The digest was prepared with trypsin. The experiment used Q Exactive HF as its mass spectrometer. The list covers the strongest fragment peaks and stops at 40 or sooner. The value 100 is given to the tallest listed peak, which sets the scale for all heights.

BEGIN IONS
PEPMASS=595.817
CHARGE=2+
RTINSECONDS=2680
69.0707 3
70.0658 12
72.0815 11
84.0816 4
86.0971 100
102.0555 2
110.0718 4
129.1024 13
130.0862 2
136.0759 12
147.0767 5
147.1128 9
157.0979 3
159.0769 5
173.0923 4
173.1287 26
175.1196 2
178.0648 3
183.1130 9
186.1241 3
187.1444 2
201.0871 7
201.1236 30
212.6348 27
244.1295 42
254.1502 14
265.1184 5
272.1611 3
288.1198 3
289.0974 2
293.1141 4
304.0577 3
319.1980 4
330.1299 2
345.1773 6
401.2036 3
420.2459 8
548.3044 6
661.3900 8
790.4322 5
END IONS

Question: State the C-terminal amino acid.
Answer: Lysine [K].

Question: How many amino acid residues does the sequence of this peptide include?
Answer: Residues: 11.

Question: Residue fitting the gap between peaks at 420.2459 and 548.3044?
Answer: Subtraction gives 128.0585, which matches the residue mass of glutamine (Q) (128.0586).

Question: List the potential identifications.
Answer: ISAEELQTTAK (99%)

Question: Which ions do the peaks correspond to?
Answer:
- Imm-K-NH3, 84.0816
- Imm-L/I, 86.0971
- Imm-E, 102.0555
- y_1-H2O, 129.1024
- y_1-NH3, 130.0862
- y_1, 147.1128
- int. SA, 159.0769
- int. TA, 173.0923
- a_2, 173.1287
- b_2-H2O, 183.1130
- int. AE, 201.0871
- b_2, 201.1236
- b_3-H2O, 254.1502
- b_3, 272.1611
- int. SAE, 288.1198
- y_3, 319.1980
- int. AEE, 330.1299
- b_4, 401.2036
- y_4, 420.2459
- y_5, 548.3044
- y_6, 661.3900
- y_7, 790.4322